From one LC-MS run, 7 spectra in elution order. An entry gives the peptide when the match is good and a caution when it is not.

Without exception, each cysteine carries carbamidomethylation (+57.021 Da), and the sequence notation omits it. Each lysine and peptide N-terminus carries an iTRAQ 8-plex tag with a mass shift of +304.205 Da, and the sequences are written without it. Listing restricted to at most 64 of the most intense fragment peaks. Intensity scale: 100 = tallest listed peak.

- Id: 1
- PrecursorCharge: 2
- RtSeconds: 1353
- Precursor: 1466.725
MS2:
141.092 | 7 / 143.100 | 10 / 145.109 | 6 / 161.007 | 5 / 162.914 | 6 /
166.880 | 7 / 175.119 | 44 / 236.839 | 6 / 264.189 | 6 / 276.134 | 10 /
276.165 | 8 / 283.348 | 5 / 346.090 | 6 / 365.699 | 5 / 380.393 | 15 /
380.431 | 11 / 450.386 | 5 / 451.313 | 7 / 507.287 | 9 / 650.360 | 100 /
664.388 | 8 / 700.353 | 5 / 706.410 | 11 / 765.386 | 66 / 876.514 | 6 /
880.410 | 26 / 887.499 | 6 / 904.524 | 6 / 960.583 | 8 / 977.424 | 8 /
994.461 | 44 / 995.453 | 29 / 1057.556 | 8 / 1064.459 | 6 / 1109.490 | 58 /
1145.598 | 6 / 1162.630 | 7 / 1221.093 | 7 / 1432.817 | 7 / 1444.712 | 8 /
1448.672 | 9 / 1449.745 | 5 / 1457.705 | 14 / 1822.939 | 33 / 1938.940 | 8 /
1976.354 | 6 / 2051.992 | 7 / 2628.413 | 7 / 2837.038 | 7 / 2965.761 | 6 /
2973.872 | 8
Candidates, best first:
#1 GSTRPTPPPPVSQTDN[+0.9840]NDDFQVTR via the M+1 peak | 75%
#2 GSTRPTPPPPVSQTDNN[+0.9840]DDFQVTR via the M+1 peak | 15%
Organism: Microcystis aeruginosa
Assignments, assuming the first: 175.119 y1, 276.165 y2, 650.360 y5, 765.386 y6, 880.410 y7, 994.461 y8, 1109.490 y9, 706.410 b4, 904.524 b6, 1822.939 b15, 2051.992 b17, 977.424 y8-NH3, 887.499 b6-NH3, 876.514 a6, 1457.705 parent-NH3++, 276.134 int(FQ)

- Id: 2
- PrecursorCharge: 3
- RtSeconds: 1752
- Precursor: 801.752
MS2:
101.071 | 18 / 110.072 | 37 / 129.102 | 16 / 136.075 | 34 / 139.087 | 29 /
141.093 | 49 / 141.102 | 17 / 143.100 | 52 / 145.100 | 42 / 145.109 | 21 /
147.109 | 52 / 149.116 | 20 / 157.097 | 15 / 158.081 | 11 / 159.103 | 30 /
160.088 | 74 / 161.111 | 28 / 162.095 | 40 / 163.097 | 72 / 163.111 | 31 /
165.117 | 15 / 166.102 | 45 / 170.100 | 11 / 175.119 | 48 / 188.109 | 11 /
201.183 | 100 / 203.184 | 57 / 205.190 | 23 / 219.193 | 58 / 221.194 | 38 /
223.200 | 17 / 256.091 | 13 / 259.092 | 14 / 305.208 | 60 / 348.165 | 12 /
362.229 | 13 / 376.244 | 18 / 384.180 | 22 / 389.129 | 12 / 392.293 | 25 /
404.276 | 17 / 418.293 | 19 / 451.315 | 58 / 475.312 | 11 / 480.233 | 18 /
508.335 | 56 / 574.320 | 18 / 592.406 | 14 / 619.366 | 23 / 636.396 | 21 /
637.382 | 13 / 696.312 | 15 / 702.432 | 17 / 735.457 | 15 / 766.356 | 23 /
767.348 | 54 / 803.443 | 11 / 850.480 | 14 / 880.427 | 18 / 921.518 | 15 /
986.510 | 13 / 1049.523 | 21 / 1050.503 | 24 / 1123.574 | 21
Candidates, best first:
#1 M[+15.9949]Q[+0.9840]DAITSVIN[+0.9840]SADVQGK | 95%
Modified residues: oxidation on M1, deamidation on Q2 and deamidation on N10
Explained intensity: 23%
Bond coverage: 10 of 16
Organism: Microcystis aeruginosa
Stretches of unproven order: M1-D3, T6-I9, N10-S11
Assignments: 451.315 y1, 508.335 y2, 636.396 y3, 735.457 y4, 850.480 y5, 921.518 y6, 1123.574 y8, 696.312 b3, 767.348 b4, 880.427 b5, 619.366 y3-NH3, 1050.503 b7-H2O, 101.071 imm. Q, 305.208 tag ion

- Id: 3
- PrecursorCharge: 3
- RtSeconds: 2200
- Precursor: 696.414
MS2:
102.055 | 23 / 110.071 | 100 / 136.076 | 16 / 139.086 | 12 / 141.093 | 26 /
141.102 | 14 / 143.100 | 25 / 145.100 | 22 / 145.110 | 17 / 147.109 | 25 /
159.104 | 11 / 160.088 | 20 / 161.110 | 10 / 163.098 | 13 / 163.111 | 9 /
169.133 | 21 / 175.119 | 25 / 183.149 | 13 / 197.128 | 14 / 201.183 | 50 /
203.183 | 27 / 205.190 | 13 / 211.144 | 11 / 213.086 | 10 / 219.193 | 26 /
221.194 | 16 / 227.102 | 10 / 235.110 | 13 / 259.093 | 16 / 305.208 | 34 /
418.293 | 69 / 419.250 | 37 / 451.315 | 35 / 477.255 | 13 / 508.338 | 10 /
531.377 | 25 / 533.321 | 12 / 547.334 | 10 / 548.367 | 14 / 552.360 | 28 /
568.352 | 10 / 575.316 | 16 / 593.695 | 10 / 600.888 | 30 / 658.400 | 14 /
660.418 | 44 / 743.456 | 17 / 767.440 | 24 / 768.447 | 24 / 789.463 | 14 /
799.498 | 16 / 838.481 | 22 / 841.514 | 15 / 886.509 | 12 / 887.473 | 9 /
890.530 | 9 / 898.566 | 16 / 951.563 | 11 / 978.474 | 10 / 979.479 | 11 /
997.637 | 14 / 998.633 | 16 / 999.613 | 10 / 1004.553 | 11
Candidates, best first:
#1 NPIIGVVHLAPLPTSPR via the M+2 peak | 80%
#2 other | 20%
Assignments: 175.119 y1, 767.440 y7, 838.481 y8, 951.563 y9, 799.498 b5, 898.566 b6, 997.637 b7, 110.071 imm. H, 768.447 y7 isotope, 998.633 b7 isotope

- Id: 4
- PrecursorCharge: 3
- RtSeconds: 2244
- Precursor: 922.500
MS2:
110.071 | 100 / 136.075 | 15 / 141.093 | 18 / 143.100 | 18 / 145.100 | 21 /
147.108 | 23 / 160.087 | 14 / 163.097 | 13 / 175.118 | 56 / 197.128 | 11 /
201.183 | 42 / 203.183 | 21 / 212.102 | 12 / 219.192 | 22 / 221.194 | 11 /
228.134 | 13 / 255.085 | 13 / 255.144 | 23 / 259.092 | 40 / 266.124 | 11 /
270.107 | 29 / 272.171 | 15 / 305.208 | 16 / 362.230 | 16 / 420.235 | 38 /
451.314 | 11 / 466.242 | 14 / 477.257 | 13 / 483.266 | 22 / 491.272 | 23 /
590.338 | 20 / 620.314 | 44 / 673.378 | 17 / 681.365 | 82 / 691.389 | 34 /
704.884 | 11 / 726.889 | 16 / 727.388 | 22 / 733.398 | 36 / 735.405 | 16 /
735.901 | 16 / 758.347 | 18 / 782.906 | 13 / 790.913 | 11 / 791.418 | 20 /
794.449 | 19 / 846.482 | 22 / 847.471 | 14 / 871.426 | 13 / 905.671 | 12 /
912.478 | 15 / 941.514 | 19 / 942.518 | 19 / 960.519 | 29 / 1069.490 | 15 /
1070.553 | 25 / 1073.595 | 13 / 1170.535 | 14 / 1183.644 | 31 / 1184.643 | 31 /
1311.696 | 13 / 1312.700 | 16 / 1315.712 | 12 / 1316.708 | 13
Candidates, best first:
#1 GEEILNLGANHQLEFIPTPNPR via the M+2 peak | 99%
Modified residues: only the fixed ones
Explained intensity: 61%
Bond coverage: 17 of 21
Organism: Microcystis aeruginosa
Stretches of unproven order: G8-N10, P17-T18, P19-N20
Assignments: 175.118 y1, 272.171 y2, 483.266 y4, 681.365 y6, 794.449 y7, 941.514 y8, 1070.553 y9, 1183.644 y10, 1311.696 y11, 362.230 b1, 491.272 b2, 620.314 b3, 733.398 b4, 846.482 b5, 960.519 b6, 1073.595 b7, 1315.712 b10, 726.889 b11++, 790.913 b12++, 847.471 b13++, 255.144 y2-NH3, 466.242 y4-NH3, 942.518 b6-H2O, 1184.643 b9-NH3, 212.102 int(PN), 228.134 int(LN), 259.092 int(EE), 266.124 int(HQ), 110.071 imm. H, 305.208 tag ion, 727.388 b11++ isotope, 791.418 b12++ isotope, 1312.700 y11 isotope, 1316.708 b10 isotope

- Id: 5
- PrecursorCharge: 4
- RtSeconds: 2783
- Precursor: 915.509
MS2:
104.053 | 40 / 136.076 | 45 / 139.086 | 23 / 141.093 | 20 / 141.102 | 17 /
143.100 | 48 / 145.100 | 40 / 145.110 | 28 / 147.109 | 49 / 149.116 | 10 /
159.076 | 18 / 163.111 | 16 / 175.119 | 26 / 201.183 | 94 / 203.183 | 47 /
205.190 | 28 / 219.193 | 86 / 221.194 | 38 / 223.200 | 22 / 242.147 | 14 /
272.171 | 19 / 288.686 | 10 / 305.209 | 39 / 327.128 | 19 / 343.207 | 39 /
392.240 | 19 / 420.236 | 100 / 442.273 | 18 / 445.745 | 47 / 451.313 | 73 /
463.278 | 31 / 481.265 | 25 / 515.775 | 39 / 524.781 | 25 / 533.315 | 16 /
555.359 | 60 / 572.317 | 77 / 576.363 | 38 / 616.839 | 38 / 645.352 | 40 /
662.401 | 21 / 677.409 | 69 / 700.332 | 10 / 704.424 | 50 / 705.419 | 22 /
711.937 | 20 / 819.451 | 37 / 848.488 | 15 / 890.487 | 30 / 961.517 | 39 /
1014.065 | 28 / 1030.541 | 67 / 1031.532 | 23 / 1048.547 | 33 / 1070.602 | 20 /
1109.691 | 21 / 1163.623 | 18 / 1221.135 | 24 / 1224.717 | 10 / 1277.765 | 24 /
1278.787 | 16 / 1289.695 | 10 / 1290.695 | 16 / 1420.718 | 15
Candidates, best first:
#1 SALQN[+0.9840]AASIAGMVLTTECIVVDKPEK | 95%
Modified residues: deamidation on N5
Explained intensity: 39%
Bond coverage: 19 of 25
Organism: Microcystis aeruginosa
Stretches of unproven order: I9-G11, T15-E17, C18-I19, P24-E25
Assignments: 451.313 y1, 677.409 y3, 1109.691 y4, 555.359 y4++, 1224.717 y5, 662.401 y6++, 711.937 y7++, 848.488 y9++, 1014.065 y12++, 1070.602 y13++, 392.240 b1, 463.278 b2, 576.363 b3, 704.424 b4, 819.451 b5, 890.487 b6, 961.517 b7, 1048.547 b8, 1289.695 b11, 1420.718 b12, 1030.541 b8-H2O, 1031.532 b8-NH3, 242.147 int(IAG), 104.053 imm. M, 305.209 tag ion

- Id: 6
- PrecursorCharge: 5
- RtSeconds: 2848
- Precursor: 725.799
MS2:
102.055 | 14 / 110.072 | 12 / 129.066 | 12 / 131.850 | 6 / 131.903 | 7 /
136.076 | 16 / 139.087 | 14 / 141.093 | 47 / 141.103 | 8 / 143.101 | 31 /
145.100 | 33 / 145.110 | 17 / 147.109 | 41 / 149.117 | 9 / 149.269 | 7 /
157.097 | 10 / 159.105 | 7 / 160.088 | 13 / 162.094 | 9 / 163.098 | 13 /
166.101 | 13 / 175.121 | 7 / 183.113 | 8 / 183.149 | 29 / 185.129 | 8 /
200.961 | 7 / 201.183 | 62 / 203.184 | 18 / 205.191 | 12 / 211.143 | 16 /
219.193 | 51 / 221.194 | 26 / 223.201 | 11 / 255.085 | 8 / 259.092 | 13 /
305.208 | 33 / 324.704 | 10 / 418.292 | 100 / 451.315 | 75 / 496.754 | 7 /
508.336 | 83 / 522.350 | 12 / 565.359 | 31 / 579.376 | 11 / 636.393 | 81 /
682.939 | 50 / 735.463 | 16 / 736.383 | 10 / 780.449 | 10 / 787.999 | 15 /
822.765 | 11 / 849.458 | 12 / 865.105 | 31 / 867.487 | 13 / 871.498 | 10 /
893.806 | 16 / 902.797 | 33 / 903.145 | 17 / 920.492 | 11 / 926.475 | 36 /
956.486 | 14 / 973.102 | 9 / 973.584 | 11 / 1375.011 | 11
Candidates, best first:
#1 IFTGGSPMAYLEKPPVEEMAMVGAGK via the M+2 peak | 90%
Modified residues: only the fixed ones
Explained intensity: 35%
Bond coverage: 9 of 25
Organism: Microcystis aeruginosa
Stretches of unproven order: T3-G5, P7-M21
Assignments: 451.315 y1, 508.336 y2, 579.376 y3, 636.393 y4, 735.463 y5, 418.292 b1, 565.359 b2, 780.449 b5, 867.487 b6, 102.055 imm. E, 136.076 imm. Y, 305.208 tag ion

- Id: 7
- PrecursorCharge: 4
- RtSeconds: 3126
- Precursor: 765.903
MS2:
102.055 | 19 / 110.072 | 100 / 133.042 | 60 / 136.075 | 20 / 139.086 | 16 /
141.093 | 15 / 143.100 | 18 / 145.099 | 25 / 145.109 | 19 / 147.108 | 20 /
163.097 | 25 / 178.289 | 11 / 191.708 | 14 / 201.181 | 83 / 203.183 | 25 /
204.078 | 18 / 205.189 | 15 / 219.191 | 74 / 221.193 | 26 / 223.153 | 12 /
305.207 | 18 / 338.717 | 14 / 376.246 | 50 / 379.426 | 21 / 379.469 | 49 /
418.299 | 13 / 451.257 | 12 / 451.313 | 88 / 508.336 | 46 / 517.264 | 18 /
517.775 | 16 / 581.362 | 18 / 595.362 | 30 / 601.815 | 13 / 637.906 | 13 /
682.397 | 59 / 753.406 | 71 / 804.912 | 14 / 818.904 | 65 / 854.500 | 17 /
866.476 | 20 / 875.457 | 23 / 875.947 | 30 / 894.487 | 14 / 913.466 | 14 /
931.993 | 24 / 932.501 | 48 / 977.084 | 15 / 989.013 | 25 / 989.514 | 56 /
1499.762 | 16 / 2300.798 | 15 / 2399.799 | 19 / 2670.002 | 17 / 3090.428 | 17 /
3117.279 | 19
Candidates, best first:
#1 AFTEIFELDEHLLNVACASSGK via the M+1 peak | 90%
#2 AFTEIFELDEHLLN[+0.9840]VACASSGK | 5%
The 1 Da shift has two readings: isotope or deamidation.
Modified residues: only the fixed ones
Explained intensity: 50%
Bond coverage: 13 of 21
Organism: Microcystis aeruginosa
Stretches of unproven order: F2-E4, F6-E10, V15-A16, C17-A18
Assignments, assuming the first: 451.313 y1, 508.336 y2, 595.362 y3, 682.397 y4, 913.466 y6, 376.246 b1, 753.406 b4, 866.476 b5, 1499.762 b10, 818.904 b11++, 875.457 b12++, 931.993 b13++, 989.013 b14++, 102.055 imm. E, 110.072 imm. H, 133.042 imm. C(cam), 932.501 b13++ isotope, 989.514 b14++ isotope

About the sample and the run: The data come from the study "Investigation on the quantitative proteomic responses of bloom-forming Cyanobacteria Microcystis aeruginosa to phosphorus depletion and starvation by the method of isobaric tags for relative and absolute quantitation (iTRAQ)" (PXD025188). The sample material stems from Microcystis aeruginosa. Conditions of this sample: strain: FACHB-905; material: cells; medium: BG-11 with varied phosphorus; time: 7 days; mixed conditions: phosphorus 5.4 mg/L (2 replicates), 0.054 mg/L (3 replicates), 0 mg/L (3 replicates); fraction: SCX fraction 9. Proteolysis: trypsin. The instrument was Q Exactive HF, and the fragmentation method was HCD.